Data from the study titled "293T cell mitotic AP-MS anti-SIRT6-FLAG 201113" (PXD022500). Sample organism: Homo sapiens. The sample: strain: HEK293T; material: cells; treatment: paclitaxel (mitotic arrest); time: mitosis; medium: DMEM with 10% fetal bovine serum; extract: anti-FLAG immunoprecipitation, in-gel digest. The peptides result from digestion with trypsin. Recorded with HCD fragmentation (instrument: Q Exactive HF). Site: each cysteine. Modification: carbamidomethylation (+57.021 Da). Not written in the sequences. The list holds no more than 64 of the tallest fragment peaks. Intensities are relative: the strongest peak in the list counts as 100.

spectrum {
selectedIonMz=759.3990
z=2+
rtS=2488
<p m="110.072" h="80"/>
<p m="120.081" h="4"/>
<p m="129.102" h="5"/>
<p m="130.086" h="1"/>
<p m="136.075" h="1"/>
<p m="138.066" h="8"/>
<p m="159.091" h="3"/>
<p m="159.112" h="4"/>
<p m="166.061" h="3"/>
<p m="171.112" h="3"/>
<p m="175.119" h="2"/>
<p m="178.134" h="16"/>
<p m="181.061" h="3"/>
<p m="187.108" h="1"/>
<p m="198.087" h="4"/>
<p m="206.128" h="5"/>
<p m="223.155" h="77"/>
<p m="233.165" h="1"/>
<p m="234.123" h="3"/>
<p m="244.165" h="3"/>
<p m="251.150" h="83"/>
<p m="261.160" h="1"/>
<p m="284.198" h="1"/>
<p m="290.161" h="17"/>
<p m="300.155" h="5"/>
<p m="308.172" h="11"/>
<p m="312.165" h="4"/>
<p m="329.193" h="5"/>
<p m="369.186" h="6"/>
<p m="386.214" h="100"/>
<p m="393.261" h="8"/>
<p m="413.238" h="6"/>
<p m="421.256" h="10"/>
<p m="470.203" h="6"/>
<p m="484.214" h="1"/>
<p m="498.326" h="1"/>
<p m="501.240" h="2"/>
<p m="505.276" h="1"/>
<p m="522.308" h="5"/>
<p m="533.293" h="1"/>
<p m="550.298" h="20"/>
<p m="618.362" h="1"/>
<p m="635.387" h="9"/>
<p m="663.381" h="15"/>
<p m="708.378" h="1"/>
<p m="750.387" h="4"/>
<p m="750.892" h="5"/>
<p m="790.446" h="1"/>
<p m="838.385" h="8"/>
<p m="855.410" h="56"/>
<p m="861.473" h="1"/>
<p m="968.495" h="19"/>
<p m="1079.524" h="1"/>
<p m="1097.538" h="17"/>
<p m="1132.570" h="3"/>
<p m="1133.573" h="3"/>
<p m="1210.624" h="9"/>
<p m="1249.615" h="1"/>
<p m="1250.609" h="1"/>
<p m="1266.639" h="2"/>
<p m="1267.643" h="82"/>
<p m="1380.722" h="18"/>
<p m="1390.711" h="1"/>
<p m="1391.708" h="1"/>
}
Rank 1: no confident match